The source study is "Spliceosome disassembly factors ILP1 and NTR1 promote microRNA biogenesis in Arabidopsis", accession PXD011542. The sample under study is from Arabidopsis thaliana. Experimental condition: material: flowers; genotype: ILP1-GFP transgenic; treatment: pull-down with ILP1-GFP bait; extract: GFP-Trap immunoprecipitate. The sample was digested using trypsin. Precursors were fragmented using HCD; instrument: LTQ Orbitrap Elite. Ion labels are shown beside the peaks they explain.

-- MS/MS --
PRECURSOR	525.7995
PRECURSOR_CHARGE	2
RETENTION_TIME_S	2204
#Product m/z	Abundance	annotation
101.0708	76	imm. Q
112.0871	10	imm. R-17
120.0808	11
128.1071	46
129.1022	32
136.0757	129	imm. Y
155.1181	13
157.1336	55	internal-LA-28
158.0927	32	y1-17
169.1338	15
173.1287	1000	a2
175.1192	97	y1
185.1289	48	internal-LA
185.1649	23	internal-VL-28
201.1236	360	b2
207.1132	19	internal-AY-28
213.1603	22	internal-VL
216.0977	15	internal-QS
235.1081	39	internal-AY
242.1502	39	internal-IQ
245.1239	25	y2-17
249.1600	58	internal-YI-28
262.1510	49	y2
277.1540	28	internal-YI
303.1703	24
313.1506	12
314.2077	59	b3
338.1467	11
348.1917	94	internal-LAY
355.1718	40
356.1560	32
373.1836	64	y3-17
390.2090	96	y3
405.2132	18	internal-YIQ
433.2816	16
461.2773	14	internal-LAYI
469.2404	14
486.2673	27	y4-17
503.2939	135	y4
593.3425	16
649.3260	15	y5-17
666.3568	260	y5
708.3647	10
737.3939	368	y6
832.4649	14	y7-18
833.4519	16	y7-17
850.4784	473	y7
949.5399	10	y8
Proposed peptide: TVLAYIQSR, 99%
Mods: none
Mass error: -2.4 ppm
Share of listed intensity explained: 93%
Bond coverage: 8 of 8